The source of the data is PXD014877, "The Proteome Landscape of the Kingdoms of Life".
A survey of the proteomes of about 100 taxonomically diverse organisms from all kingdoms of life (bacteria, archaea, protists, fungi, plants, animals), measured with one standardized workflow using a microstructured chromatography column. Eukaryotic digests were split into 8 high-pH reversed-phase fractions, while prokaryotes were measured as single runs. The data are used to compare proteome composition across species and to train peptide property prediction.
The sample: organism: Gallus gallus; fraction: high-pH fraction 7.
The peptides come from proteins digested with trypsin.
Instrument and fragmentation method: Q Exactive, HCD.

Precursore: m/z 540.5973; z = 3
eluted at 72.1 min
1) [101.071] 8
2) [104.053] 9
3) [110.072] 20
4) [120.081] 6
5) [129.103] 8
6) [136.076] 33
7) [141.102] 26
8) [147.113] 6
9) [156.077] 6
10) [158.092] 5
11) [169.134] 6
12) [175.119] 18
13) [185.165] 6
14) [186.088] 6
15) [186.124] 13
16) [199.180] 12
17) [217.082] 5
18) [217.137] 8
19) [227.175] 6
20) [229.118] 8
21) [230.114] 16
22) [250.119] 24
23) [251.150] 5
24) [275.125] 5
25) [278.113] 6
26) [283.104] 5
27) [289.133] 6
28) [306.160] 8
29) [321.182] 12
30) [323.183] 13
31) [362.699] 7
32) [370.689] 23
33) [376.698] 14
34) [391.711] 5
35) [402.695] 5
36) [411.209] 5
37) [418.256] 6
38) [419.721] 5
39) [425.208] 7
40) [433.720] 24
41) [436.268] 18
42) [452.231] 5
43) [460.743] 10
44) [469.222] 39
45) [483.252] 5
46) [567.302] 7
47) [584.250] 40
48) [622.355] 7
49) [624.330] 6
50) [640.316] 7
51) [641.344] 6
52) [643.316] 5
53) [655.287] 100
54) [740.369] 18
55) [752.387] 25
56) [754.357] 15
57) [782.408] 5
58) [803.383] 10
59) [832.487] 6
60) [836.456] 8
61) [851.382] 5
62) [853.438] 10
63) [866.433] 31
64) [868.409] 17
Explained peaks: 175.119 [y1 +R] | 306.160 [y2 +M] | 469.222 [y3 +Y] | 584.250 [y4 +D] | 655.287 [y5 +A] | 754.357 [y6 +V] | 868.409 [y7 +N] | 186.124 [b1 +(cam)-K] | 323.183 [b2 +H] | 436.268 [b3 +I] | 567.302 [b4 +M] | 624.330 [b5 +G] | 752.387 [b6 +Q] | 376.698 [b6++] | 866.433 [b7 +N] | 433.720 [b7++] | 483.252 [b8++ +V] | 158.092 [y1-NH3] | 289.133 [y2-NH3] | 851.382 [y7-NH3] | 418.256 [b3-H2O] | 425.208 [b7-NH3++] | 186.088 [internal GQ] | 251.150 [internal HI] | 101.071 [Imm-Q] | 104.053 [Imm-M] | 110.072 [Imm-H] | 136.076 [Imm-Y]
Proposed peptides:
- (cam)-KHIMGQNVADYMR, probability 0.55
- K(cam)HIMGQNVADYMR, probability 0.30
Precursor neutral mass: 1618.770 Da